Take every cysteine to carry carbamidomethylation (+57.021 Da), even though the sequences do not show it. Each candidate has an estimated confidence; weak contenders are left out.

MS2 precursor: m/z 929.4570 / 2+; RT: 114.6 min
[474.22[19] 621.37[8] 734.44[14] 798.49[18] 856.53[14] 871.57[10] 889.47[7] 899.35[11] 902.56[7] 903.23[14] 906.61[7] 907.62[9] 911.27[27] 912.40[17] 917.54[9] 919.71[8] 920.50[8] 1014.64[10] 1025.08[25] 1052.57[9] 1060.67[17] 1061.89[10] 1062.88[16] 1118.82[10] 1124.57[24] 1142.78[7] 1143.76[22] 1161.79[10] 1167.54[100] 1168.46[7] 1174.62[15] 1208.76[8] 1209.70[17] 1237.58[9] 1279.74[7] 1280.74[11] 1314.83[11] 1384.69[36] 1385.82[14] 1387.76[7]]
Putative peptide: M(+15.99)ILD(-18.01)NVNPNDLFPTEK
How sure: 40%
Also possible: n/a
Precursor neutral mass: 1856.899 Da
Ion assignments:
- y4, 474.22
- y5, 621.37
- y6, 734.44
- y9, 1060.67
- y10, 1174.62
- y12, 1387.76
- b7, 798.49
- b10, 1124.57
- b11, 1237.58
- b12, 1384.69
- precursor-H2O(2+), 920.50
- b12 13C, 1385.82

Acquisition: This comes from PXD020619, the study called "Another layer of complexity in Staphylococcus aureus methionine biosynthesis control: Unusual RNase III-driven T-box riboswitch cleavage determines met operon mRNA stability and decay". The sample was taken from Staphylococcus aureus subsp. aureus str. Newman. The study examines how a T-box riboswitch and RNase III/RNase J-mediated RNA decay control the methionine biosynthesis operon metICFE-mdh in Staphylococcus aureus. For proteomics, bacteria grown in chemically defined medium without methionine were given methionine and sampled over time, both for label-free protein quantification and for protein half-life determination by a SILAC-style heavy/light arginine and lysine medium switch. Recorded for this sample: strain: Newman; material: cells; medium: chemically defined medium without methionine; treatment: methionine addition after methionine deprivation; dose: 10 mM methionine; time: 60 min after methionine addition; method: Orbitrap Elite, label-free. Proteins were subjected to digestion with trypsin. Fragmented using CID. Fragment masses are of low resolution, good to about 0.5 m/z.